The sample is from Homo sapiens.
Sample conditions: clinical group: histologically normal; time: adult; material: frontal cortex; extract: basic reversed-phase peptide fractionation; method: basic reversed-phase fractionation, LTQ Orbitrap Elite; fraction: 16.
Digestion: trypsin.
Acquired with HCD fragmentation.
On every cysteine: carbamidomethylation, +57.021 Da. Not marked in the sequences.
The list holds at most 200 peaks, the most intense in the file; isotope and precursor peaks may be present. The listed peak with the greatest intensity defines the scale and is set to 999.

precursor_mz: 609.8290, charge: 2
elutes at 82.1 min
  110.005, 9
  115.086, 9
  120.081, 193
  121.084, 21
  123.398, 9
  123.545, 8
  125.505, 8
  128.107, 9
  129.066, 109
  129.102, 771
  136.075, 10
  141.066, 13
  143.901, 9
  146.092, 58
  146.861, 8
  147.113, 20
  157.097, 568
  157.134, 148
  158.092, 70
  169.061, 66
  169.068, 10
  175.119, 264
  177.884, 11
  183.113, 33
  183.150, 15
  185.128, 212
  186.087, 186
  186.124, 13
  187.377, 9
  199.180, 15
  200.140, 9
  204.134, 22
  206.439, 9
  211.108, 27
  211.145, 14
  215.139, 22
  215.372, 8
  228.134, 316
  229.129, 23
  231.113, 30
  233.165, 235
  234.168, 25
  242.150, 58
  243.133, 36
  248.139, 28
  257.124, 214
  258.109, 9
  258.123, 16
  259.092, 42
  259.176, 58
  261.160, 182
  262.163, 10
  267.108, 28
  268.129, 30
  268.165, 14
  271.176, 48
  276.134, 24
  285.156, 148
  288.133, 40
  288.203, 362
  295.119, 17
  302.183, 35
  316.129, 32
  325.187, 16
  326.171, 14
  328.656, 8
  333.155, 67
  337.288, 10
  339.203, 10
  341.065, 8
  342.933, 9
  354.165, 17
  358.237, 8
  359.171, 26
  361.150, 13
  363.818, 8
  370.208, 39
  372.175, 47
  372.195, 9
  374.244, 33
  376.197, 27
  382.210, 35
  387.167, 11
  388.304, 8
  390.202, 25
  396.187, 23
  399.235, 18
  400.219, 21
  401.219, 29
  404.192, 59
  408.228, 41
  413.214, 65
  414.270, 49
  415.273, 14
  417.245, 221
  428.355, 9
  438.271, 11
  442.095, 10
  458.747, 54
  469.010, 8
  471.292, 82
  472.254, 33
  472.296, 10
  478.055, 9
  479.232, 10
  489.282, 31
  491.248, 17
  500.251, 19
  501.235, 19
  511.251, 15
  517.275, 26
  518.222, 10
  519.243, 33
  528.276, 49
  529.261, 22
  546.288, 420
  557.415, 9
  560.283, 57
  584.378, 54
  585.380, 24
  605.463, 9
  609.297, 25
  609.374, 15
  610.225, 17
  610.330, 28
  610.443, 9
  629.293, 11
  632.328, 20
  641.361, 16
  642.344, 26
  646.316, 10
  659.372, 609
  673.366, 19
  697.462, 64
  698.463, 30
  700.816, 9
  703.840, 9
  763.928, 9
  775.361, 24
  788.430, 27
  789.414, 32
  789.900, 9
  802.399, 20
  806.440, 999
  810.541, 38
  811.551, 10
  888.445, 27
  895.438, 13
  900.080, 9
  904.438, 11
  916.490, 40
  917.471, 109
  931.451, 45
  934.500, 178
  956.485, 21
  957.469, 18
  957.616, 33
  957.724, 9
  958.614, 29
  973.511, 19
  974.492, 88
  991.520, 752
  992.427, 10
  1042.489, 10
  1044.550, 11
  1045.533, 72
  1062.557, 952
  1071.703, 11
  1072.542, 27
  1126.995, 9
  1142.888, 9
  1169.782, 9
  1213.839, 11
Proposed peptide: [Carbamyl]-LAGQFLEELR, probability 0.99
PTMs: carbamylation on the N-terminus
Formula: C54H87N15O17
Calculated monoisotopic mass: 1217.6404 Da
Precursor mass error: +2.5 ppm
Share of listed intensity explained: 77%
Protein: Myelin-oligodendrocyte glycoprotein (MOG, Q16653)
Protein's organism: Homo sapiens
Neutral mass: 1217.643 Da
Residues whose order the peaks leave open: none
Peak annotations: imm. F at 120.081, imm. F iso1 at 121.084, int. AG at 129.066, a1 at 129.102, b1 at 157.097, y1-NH3 at 158.092, y1 at 175.119, int. GQ at 186.087, a2 at 200.140, int. LE-CO at 215.139, b2 at 228.134, int. FL-CO at 233.165, int. FL-CO iso1 at 234.168, int. LE at 243.133, int. QF-CO at 248.139, int. AGQ at 257.124, int. EE at 259.092, int. FL at 261.160, int. FL iso1 at 262.163, y2-NH3 at 271.176, int. QF at 276.134, b3 at 285.156, y2 at 288.203, int. GQF at 333.155, int. LEE-H2O at 354.165, int. LEE at 372.175, int. FLE at 390.202, b4-NH3 at 396.187, y3-H2O at 399.235, y3-NH3 at 400.219, int. AGQF at 404.192, b4 at 413.214, y3 at 417.245, y7-H2O²⁺ at 458.747, int. FLEE at 519.243, y4-H2O at 528.276, y4-NH3 at 529.261, y4 at 546.288, b5 at 560.283, y5-H2O at 641.361, y5-NH3 at 642.344, y5 at 659.372, b6 at 673.366, y6-H2O at 788.430, y6-NH3 at 789.414, y6 at 806.440, y7-H2O at 916.490, y7-NH3 at 917.471, b8 at 931.451, y7 at 934.500, y8-H2O at 973.511, y8-NH3 at 974.492, y8 at 991.520, y9-NH3 at 1045.533, y9 at 1062.557